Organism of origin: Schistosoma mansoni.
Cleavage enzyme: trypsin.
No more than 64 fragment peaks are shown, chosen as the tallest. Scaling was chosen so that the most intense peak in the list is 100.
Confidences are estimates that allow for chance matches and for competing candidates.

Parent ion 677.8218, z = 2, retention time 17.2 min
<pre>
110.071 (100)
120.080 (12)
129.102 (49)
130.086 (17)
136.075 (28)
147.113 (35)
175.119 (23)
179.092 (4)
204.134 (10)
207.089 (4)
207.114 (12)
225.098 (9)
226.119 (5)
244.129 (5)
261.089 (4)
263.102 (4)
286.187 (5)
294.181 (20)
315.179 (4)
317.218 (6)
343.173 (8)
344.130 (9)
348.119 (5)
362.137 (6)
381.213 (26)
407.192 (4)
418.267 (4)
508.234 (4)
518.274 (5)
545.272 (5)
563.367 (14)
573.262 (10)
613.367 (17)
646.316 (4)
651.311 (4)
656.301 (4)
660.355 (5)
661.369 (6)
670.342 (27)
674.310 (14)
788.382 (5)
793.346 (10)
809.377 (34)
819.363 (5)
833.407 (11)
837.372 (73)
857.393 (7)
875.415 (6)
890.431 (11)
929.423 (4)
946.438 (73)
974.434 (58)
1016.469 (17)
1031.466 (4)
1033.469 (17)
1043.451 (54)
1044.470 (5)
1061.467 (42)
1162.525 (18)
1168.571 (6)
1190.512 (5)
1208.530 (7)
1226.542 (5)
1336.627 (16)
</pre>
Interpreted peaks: H immonium (110.07), a(8) (946.44), b(7) (837.37), b(8) (974.43), b(9)-H2O (1043.45), y(1)-H2O (129.10), b(9) (1061.47), y(1) (147.11), a(7) (809.38), Y immonium (136.08), y(3) (381.21), y(2) (294.18), y(1)-NH3 (130.09), a(9) (1033.47), b(6) (674.31), F immonium (120.08), b(5) (573.26), int HS (225.10), b(3) (343.17), b(10) (1208.53), y(9) (1168.57), b(7)-H2O (819.36), b(10)-H2O (1190.51), y(4) (518.27), a(5) (545.27), int HS-H2O (207.09), b(6)-H2O (656.30), a(3) (315.18), a(6) (646.32)
Candidate sequences:
1. ADRTETYHSFK - 0.99
Modifications: none; Molecular formula: C59H87N17O20; Bonds covered: 8 of 10; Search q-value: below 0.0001; Taxon: Schistosoma mansoni; Neutral mass: 1353.629 Da; Order taken from the database: A1-D2, T4-E5